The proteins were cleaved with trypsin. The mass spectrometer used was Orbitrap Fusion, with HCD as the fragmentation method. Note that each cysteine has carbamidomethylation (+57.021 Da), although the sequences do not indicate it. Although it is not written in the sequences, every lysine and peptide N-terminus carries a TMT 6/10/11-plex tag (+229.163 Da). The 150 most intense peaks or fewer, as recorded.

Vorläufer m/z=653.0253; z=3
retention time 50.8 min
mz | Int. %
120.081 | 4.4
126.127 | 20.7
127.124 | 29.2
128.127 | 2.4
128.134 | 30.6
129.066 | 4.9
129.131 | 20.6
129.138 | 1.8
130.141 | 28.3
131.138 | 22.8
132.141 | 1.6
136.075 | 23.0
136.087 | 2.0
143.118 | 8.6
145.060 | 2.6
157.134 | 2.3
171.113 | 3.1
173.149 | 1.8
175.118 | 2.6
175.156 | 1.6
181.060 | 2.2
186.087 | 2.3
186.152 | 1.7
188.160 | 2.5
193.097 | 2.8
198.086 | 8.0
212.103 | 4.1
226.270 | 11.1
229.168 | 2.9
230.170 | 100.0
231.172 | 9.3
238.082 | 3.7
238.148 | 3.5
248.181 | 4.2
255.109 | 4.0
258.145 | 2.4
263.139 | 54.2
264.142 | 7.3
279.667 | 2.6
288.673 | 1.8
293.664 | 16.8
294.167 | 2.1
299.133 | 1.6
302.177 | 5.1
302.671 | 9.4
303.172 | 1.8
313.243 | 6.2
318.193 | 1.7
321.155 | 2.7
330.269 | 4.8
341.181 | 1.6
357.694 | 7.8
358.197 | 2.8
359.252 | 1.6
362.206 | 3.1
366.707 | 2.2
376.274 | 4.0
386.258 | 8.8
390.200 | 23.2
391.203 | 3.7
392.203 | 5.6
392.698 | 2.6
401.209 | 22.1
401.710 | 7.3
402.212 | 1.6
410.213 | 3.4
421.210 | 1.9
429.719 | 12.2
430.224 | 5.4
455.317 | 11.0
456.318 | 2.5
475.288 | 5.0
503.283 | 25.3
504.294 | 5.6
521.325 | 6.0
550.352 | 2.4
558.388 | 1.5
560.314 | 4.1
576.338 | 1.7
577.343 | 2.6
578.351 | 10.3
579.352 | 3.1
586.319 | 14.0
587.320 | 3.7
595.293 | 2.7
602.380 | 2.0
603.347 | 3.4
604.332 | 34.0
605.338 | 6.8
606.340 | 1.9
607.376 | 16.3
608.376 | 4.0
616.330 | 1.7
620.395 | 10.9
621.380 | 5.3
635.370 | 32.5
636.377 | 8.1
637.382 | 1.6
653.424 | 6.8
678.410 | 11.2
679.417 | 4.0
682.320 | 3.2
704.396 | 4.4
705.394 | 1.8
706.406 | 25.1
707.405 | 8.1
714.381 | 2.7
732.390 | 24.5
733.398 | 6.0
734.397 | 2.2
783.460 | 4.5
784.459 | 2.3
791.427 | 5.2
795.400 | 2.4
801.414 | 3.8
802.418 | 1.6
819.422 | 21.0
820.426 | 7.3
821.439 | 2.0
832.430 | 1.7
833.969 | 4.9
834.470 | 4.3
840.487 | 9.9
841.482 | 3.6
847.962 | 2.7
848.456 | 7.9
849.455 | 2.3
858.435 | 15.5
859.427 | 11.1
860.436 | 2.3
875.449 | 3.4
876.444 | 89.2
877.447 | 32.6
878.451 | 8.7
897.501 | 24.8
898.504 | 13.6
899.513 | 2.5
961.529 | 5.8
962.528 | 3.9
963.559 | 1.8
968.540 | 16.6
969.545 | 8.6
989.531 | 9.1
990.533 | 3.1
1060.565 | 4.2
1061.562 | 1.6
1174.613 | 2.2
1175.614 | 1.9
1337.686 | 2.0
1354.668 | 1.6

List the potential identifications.
1. CLTQSGIAGGYKPF - 0.99

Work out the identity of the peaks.
y2+ 263.139
y3+ 620.395
y4+ 783.460
y5+ 840.487
y6+ 897.501
y7+ 968.540
b1+ 390.200
b2+ 503.283
b3+ 604.332
b4+ 732.390
b5+ 819.422
b6+ 876.444
b7+ 989.531
b8+ 1060.565
b10+ 1174.613
b12++ 847.962
b3-H2O+ 586.319
b4-H2O+ 714.381
b5-H2O+ 801.414
b6-H2O+ 858.435
a1+ 362.206
a2+ 475.288
a3+ 576.338
a4+ 704.396
a5+ 791.427
a7+ 961.529
AG internal 129.066
GI-CO internal 143.118
SG internal 145.060
GI internal 171.113
AGG internal 186.087
SGI internal 258.145
KP internal 455.317
YK internal 521.325
GYK internal 578.351
GGYK internal 635.370
imm(F) 120.081
imm(Y) 136.075
cleaved tag 230.170
reporter 126.127
reporter 127.124
reporter 128.127
reporter 128.134
reporter 129.131
reporter 129.138
reporter 130.141
reporter 131.138
reporter iso1 132.141
cleaved tag iso1 231.172
y2+ iso1 264.142
b1+ iso1 391.203
KP internal iso1 456.318
GYK internal iso1 579.352
b3-H2O+ iso1 587.320
b3+ iso1 605.338
b3+ iso2 606.340
GGYK internal iso1 636.377
GGYK internal iso2 637.382
a4+ iso1 705.394
b4+ iso1 733.398
b4+ iso2 734.397
y4+ iso1 784.459
b5-H2O+ iso1 802.418
b5+ iso1 820.426
b6+ iso1 877.447
b6+ iso2 878.451
y6+ iso1 898.504
y6+ iso2 899.513
a7+ iso1 962.528
y7+ iso1 969.545
b7+ iso1 990.533
b8+ iso1 1061.562
b10+ iso1 1175.614

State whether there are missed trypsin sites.
None present.